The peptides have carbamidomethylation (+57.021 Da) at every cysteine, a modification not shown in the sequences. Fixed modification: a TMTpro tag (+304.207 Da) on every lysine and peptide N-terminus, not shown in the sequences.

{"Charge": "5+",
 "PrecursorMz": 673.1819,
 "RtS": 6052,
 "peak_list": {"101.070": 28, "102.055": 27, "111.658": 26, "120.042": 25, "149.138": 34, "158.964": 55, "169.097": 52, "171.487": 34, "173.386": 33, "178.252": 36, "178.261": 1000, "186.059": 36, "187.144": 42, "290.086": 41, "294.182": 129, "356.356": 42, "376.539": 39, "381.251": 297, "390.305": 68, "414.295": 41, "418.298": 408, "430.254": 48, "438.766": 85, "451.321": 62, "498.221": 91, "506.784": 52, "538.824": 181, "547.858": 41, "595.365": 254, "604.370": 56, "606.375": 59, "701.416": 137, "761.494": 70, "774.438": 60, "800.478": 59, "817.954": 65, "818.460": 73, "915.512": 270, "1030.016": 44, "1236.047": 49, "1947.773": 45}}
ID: IPADVDPLTITSSLSSDGVLTVN[Deamidated]GPRK (very likely)
Chemical formula: C135[13C]14H251N33[15N]4O49
Intensity explained: 53%
Bond coverage: 11 of 26
Taxon: Mus musculus
Measured neutral mass: 3360.873 Da
Fragment ions: int(PA) 169.097, y4++ 381.251, a1 390.305, b1 418.298, y5-NH3++ 430.254, y5++ 438.766, y1 451.321, int(PADVD) 498.221, y7++ 538.824, y8++ 595.365, b4 701.416, y4 761.494, y12++ 774.438, b5 800.478, y13++ 817.954, y13++ iso1 818.460, b6 915.512

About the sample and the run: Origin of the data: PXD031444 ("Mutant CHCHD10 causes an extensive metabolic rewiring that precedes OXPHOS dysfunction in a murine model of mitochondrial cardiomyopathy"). Species sampled: Mus musculus. Enzyme: trypsin. Acquisition: HCD on Orbitrap Fusion Lumos.